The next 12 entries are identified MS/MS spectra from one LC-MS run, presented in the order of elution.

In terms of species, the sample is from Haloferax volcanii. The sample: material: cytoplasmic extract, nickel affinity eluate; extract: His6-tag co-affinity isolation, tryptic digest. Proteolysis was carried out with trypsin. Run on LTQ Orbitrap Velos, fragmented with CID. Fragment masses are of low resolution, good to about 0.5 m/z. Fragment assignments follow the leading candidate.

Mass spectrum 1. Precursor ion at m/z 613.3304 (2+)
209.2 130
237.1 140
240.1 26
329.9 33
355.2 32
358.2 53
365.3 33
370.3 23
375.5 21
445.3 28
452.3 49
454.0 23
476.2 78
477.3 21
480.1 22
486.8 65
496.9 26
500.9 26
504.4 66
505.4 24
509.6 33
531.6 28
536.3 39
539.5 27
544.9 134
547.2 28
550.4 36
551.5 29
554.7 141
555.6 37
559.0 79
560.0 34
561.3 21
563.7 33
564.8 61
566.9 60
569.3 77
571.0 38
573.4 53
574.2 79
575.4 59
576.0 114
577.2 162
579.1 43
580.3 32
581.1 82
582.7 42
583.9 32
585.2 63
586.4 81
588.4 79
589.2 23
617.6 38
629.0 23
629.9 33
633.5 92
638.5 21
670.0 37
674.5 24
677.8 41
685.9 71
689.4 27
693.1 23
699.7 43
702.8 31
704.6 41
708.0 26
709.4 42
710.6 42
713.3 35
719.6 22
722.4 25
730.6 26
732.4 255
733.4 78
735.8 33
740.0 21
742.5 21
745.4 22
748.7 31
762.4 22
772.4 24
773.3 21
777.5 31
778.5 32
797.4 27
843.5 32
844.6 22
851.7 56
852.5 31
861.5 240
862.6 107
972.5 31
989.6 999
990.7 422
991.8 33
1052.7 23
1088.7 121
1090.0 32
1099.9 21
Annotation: y(4) at 504.4 | y(5) at 633.5 | y(6) at 732.4 | y(7) at 861.5 | y(8) at 989.6 | y(9) at 1088.7 | y(9)(2+) at 544.9 | b(2) at 237.1 | b(3) at 365.3 | b(6) at 722.4 | y(7)-H2O at 843.5 | a(2) at 209.2 | y(4) M+1 at 505.4 | y(6) M+1 at 733.4 | y(7) M+1 at 862.6 | y(8) M+1 at 990.7
Sequences that fit:
  HVKEVEEVTR (0.99)

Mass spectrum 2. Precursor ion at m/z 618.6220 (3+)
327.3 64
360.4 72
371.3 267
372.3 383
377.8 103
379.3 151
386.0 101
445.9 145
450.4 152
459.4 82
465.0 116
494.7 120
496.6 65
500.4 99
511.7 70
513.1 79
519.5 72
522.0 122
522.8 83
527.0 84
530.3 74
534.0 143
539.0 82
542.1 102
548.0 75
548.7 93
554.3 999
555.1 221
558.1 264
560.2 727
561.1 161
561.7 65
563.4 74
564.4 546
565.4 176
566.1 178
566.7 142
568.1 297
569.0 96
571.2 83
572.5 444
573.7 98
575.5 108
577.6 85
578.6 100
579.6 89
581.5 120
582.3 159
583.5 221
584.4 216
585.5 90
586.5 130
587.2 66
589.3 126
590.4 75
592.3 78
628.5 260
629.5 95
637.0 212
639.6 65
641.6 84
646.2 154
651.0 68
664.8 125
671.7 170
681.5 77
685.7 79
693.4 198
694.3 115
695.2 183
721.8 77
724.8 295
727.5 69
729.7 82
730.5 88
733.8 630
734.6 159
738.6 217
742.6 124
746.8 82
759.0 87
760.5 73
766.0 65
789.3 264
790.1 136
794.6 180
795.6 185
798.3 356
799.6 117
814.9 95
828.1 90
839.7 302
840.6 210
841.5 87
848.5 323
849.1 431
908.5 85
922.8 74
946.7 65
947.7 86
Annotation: y(3) at 379.3 | y(4) at 450.4 | y(5) at 564.4 | y(6) at 693.4 | y(7) at 794.6 | y(8) at 908.5 | y(9)(2+) at 548.0 | y(13)(2+) at 733.8 | y(14)(2+) at 798.3 | y(15)(2+) at 848.5 | b(8) at 760.5 | b(11)(2+) at 581.5 | b(14)(2+) at 738.6 | b(11)-H2O(2+) at 572.5 | y(5) M+1 at 565.4 | y(6) M+1 at 694.3
Sequences that fit:
  SATEGRASWNTENAGFR (0.99)

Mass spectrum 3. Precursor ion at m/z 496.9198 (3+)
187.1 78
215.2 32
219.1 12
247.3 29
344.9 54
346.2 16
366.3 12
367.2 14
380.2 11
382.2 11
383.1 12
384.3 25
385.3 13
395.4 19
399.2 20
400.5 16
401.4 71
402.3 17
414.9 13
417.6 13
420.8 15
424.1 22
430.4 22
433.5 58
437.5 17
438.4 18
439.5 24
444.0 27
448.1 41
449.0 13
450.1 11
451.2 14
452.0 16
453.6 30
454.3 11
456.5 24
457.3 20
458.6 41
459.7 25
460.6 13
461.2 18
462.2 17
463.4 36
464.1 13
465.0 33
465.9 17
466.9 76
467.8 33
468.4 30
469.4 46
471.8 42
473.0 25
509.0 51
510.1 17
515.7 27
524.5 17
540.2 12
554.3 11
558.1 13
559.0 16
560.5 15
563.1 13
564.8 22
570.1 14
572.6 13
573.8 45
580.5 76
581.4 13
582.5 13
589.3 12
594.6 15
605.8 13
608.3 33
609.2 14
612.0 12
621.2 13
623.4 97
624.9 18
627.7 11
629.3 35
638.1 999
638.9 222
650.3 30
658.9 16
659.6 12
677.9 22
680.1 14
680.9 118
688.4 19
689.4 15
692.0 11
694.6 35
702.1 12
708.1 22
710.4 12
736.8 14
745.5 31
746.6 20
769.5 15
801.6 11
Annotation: y(9)(2+) at 580.5 | y(10)(2+) at 638.1 | y(11)(2+) at 694.6 | b(2) at 215.2 | a(2) at 187.1
Sequences that fit:
  TLDENDLPPRYR (0.99)

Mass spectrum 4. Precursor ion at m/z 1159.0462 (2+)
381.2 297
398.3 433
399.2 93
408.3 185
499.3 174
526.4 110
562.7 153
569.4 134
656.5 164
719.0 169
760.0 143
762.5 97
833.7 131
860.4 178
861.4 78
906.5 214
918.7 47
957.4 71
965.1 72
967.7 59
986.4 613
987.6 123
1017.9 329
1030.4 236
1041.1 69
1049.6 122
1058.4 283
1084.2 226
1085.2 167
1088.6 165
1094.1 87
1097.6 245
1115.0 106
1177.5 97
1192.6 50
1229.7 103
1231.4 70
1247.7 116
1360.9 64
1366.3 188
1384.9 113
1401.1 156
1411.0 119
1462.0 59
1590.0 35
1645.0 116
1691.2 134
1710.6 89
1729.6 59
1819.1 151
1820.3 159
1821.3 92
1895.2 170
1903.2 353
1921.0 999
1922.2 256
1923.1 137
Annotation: y(4) at 398.3 | y(5) at 499.3 | y(10) at 1088.6 | y(19)(2+) at 957.4 | b(10) at 1030.4 | b(13) at 1229.7 | b(18) at 1819.1 | y(4)-NH3 at 381.2 | y(4) M+1 at 399.2 | b(18) M+1 at 1820.3
Sequences that fit:
  SSETGEAVRLGAAETETETPPAN (0.90)

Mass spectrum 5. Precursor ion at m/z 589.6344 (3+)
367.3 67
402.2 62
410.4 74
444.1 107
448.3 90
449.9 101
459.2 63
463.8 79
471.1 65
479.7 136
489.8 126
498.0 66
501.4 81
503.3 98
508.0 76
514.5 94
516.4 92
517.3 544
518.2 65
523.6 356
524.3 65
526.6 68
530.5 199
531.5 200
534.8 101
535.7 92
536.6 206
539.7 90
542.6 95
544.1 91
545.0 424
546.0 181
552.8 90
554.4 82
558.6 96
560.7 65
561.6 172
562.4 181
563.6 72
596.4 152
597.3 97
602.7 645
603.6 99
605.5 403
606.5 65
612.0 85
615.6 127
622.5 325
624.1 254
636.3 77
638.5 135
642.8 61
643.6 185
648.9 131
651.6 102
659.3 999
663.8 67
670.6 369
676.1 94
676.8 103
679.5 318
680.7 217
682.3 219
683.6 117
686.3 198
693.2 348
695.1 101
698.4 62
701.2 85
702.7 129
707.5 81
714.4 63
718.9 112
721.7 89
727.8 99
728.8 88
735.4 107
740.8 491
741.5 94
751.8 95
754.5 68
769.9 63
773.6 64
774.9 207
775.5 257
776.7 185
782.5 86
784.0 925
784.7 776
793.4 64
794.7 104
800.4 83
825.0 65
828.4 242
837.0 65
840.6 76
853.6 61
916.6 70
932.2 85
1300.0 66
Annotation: y(9)(2+) at 444.1 | y(11)(2+) at 545.0 | y(12)(2+) at 602.7 | y(13)(2+) at 659.3 | y(14)(2+) at 740.8 | y(15)(2+) at 784.0 | b(6) at 679.5 | b(14)(2+) at 718.9
Sequences that fit:
  AESYLDAMAASGIRGVR (0.90)

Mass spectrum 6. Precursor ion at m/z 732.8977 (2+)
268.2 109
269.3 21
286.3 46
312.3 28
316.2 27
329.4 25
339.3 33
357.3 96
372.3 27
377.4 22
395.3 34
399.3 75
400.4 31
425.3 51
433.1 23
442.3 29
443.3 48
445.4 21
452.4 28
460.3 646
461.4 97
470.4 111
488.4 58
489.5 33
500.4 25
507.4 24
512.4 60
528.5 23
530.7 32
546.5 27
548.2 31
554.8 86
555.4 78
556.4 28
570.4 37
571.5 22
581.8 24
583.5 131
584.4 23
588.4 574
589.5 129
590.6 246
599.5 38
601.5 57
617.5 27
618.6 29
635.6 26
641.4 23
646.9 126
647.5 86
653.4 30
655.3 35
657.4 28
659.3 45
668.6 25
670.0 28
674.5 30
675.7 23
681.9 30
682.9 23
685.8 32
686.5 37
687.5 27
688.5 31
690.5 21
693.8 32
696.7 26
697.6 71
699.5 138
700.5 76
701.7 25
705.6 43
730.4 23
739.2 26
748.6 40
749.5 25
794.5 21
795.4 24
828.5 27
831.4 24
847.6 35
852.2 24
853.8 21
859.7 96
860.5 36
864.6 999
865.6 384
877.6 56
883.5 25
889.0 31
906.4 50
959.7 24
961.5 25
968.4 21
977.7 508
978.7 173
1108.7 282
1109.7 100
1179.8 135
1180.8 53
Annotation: y(4) at 460.3 | y(5) at 588.4 | y(7) at 864.6 | y(8) at 977.7 | y(9) at 1108.7 | y(9)(2+) at 554.8 | y(10) at 1179.8 | y(10)(2+) at 590.6 | y(11)(2+) at 646.9 | b(3) at 286.3 | b(4) at 357.3 | b(5) at 488.4 | b(6) at 601.5 | b(7) at 748.6 | b(8) at 877.6 | y(4)-H2O at 442.3 | y(4)-NH3 at 443.3 | y(5)-H2O at 570.4 | y(6)-H2O at 699.5 | y(8)-H2O at 959.7 | b(3)-H2O at 268.2 | b(4)-H2O at 339.3 | b(5)-H2O at 470.4 | b(6)-H2O at 583.5 | a(4) at 329.4 | y(4) M+1 at 461.4 | b(6)-H2O M+1 at 584.4 | y(5) M+1 at 589.5 | b(7) M+1 at 749.5 | y(7) M+1 at 865.6 | y(8) M+1 at 978.7 | y(9) M+1 at 1109.7 | y(10) M+1 at 1180.8
Sequences that fit:
  ATLAMLFEKPSTR (0.99)

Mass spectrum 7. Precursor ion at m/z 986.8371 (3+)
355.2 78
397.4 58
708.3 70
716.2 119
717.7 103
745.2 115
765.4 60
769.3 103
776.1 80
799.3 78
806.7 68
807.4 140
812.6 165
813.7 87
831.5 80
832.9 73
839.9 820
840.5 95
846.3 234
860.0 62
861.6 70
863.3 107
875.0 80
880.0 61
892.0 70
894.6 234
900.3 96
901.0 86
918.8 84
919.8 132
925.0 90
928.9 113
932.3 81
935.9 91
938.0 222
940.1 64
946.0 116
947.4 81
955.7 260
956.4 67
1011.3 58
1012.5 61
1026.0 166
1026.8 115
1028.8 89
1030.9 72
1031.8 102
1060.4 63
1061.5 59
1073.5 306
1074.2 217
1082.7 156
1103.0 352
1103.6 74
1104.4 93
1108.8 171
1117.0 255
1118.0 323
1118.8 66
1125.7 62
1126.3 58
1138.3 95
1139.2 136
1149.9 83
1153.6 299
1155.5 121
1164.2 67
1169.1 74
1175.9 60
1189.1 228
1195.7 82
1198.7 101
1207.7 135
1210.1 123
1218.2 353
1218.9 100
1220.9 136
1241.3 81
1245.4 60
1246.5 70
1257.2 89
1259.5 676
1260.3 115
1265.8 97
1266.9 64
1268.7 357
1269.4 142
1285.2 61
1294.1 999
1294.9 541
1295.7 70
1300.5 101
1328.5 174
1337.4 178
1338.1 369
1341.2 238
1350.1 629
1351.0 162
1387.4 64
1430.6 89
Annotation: y(19)(2+) at 1103.0 | y(20)(2+) at 1138.3 | y(23)(2+) at 1294.1 | y(25)(3+) at 925.0 | y(26)(2+) at 1430.6 | b(13) at 1328.5 | b(21)(2+) at 1118.0 | b(25)(2+) at 1350.1 | b(4)-H2O at 355.2 | y(24)(2+) or y(12) at 1337.4
Sequences that fit:
  VSVSPLTAPHTTHRHEALDALAETYLE (0.98)

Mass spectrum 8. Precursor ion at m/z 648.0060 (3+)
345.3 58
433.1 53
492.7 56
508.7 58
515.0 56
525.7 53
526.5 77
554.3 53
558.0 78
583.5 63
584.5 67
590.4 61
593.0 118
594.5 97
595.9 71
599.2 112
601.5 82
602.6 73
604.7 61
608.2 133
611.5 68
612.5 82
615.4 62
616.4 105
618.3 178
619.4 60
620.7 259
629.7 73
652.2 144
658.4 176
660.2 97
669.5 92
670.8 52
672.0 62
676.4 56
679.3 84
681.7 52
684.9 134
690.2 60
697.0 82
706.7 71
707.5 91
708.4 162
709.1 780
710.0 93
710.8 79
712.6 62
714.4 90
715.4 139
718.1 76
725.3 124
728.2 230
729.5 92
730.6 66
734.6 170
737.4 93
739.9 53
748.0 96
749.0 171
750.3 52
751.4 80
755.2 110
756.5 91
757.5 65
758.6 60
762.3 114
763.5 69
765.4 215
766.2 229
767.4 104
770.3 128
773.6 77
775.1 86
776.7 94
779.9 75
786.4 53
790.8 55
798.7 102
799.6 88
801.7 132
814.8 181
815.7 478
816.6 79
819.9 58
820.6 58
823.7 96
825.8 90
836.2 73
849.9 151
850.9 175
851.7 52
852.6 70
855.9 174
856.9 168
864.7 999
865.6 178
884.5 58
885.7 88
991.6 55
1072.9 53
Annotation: y(6) at 601.5 | y(13)(2+) at 709.1 | y(14)(2+) at 765.4 | y(15)(2+) at 814.8 | y(16)(2+) at 864.7 | b(10)(2+) at 554.3
Sequences that fit:
  TLVVLDAHEEFSANALGR (0.99)

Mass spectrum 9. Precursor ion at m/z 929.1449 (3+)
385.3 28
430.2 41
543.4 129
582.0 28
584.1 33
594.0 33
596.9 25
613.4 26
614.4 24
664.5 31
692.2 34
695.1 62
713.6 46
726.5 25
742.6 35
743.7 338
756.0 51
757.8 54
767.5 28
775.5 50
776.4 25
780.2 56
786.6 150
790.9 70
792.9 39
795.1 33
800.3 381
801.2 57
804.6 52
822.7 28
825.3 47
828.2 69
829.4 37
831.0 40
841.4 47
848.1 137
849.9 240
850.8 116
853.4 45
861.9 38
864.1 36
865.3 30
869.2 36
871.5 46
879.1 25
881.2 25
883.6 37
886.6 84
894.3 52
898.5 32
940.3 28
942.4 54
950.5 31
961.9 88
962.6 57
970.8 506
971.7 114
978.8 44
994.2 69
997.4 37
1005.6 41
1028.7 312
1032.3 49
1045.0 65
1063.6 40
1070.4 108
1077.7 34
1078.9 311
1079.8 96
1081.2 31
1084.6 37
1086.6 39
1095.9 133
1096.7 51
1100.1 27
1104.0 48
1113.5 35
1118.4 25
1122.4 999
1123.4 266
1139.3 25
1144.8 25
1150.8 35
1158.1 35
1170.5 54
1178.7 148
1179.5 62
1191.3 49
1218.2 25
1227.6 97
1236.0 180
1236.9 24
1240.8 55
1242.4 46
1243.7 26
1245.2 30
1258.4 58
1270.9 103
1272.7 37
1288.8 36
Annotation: y(7) at 775.5 | y(9) at 1005.6 | y(13)(2+) at 743.7 | y(14)(2+) at 800.3 | y(15)(2+) at 849.9 | y(17)(2+) at 970.8 | y(19)(2+) at 1078.9 | y(20)(2+) at 1122.4 | y(21)(2+) at 1178.7 | y(22)(2+) at 1236.0 | y(23)(3+) at 848.1 | b(4) at 430.2 | b(5) at 543.4 | b(23)(2+) at 1270.9 | y(17)-H2O(2+) or y(17)-NH3(2+) at 961.9 | y(7) M+1 at 776.4
Sequences that fit:
  [Acetyl]-SDANLSTDELVLPVKRTEGETLEAR (0.99)

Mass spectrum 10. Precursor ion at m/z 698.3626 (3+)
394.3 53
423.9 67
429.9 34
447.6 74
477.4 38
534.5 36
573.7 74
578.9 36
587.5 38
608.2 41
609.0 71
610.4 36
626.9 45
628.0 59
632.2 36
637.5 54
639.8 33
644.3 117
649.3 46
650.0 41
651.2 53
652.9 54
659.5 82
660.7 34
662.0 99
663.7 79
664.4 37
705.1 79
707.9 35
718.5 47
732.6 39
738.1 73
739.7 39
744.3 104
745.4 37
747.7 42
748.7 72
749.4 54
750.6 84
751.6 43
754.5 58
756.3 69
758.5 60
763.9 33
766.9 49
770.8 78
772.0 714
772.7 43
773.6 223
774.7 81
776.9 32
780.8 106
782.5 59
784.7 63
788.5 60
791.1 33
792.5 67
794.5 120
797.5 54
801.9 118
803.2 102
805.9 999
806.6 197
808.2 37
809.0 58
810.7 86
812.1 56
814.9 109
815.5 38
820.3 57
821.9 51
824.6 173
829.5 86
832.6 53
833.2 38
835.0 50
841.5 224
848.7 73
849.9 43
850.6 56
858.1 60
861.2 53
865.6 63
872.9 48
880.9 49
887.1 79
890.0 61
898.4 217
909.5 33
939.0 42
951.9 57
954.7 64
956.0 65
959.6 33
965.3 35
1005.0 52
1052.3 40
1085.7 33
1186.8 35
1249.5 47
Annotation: y(5) at 587.5 | y(6) at 750.6 | y(14)(2+) at 805.9 | y(15)(2+) at 841.5 | y(16)(2+) at 898.4 | b(8) at 824.6 | b(15)(2+) at 810.7 | b(15)-NH3(2+) or b(15)-H2O(2+) at 801.9 | y(6) M+1 at 751.6
Sequences that fit:
  QGLIAQGRGEAFDYLLGER (0.90)

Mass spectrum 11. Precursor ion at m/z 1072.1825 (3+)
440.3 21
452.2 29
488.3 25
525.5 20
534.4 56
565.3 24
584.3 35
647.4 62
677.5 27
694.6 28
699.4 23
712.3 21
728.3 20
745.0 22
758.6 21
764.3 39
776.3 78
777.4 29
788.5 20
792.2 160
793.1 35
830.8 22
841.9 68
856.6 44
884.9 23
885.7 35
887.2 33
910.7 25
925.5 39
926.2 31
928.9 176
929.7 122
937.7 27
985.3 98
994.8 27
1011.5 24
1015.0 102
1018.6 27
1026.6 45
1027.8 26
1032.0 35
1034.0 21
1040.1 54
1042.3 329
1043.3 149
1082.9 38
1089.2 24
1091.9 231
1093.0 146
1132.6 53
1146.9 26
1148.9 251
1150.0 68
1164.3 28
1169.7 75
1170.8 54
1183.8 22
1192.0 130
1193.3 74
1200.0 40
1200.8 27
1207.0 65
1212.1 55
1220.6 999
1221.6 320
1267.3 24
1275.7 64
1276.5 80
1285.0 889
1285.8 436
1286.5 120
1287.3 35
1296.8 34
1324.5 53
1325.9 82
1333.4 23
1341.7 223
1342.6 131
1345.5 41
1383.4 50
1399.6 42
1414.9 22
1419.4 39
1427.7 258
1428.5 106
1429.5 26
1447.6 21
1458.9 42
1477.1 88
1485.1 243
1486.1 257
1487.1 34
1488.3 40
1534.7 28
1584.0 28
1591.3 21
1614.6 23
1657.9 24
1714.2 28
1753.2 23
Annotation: y(10) at 925.5 | y(13) at 1325.9 | y(16)(2+) at 792.2 | y(18)(2+) at 884.9 | y(19)(2+) at 928.9 | y(20)(2+) at 985.3 | y(21)(2+) at 1042.3 | y(22)(2+) at 1091.9 | y(24)(2+) at 1192.0 | y(25)(2+) at 1220.6 | y(26)(2+) at 1285.0 | y(30)(2+) at 1485.1 | b(7) at 776.3 | b(11) at 1132.6 | b(28)(2+) or y(29)(2+) at 1427.7 | b(7) M+1 at 777.4
Sequences that fit:
  M[Oxidation]VDGDIEGSIVNISSVGAERPFSGQGAYGASK (0.99)

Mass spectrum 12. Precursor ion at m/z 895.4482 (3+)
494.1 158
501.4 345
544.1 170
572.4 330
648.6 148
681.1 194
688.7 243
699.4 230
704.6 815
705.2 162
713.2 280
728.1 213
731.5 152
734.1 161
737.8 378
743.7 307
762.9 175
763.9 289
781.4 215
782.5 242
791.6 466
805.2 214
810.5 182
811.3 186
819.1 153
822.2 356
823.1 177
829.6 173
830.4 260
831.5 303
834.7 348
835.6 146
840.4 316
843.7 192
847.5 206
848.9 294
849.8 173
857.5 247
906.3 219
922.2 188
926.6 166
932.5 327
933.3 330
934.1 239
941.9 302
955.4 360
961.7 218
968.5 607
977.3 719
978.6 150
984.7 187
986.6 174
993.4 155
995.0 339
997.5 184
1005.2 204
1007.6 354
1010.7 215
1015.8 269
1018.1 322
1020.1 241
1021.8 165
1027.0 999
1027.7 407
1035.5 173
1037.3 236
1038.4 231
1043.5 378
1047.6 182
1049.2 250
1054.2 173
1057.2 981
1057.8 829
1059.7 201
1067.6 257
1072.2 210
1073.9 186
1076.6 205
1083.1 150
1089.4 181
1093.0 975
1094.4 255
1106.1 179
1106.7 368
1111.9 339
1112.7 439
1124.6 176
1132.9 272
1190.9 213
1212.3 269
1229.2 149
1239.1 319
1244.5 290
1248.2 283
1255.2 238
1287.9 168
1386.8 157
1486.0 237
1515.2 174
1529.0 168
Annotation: y(4) at 501.4 | y(5) at 572.4 | y(16)(2+) at 791.6 | y(18)(2+) at 906.3 | y(19)(2+) at 941.9 | y(21)(2+) at 1049.2 | b(14) at 1386.8 | b(15)(2+) at 743.7 | b(21)(2+) at 1007.6 | b(22)(2+) at 1057.2 | b(23)(2+) at 1093.0
Sequences that fit:
  NMITGASQADNAVLVVAADDGVAPQTR (0.99)